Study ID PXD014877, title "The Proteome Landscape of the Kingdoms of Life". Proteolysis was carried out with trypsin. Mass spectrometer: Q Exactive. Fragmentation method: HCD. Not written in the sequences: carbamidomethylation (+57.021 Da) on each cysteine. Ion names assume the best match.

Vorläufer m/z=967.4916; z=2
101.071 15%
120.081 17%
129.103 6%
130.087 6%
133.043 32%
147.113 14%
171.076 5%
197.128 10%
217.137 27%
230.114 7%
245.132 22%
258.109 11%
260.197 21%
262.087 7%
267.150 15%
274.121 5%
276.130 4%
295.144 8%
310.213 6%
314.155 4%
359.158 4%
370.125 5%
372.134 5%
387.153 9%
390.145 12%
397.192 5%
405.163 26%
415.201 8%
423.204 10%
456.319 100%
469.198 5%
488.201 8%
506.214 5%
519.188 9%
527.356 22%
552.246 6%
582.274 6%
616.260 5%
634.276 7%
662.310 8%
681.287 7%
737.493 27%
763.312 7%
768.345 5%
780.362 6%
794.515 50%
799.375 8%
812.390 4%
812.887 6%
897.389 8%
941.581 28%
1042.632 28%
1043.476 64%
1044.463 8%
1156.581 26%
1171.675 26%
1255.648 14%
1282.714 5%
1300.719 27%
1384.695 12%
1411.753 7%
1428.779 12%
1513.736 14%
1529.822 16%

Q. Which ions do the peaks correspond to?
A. y1 +K 147.113, y2 +I 260.197, y4 +PV 456.319, y5 +A 527.356, y7 +PL 737.493, y8 +G 794.515, y9 +F 941.581, y10 +T 1042.632, y11 +E 1171.675, y12 +E 1300.719, y13 +Q 1428.779, y14 +T 1529.822, b2 +ML 245.132, b3 +C 405.163, b4 +T 506.214, b5 +Q 634.276, b6 +E 763.312, y1-H2O 129.103, y1-NH3 130.087, y12-H2O 1282.714, y13-NH3 1411.753, b3-H2O 387.153, b4-H2O 488.201, b5-H2O 616.260, a2 217.137, internal PV 197.128, internal TQ 230.114, internal QE 258.109, internal CT 262.087, internal LC 274.121, internal PVI 310.213, internal TQE 359.158, internal CTQ-H2O 372.134, internal CTQ 390.145, internal CTQE 519.188, Q immonium 101.071, F immonium 120.081, C(cam) immonium 133.043

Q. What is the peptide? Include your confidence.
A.
* MLCTQEETFGPLAPVIK 99%
Probable co-eluting peptide: FFQEEVLPFHAEWEK (2+, m/z 968.47): b2 295.144, b3 423.204, b4 552.246, b5 681.287, b6 780.362, y6 799.375, y9 1156.581, y10 1255.648, y11 1384.695, y12 1513.736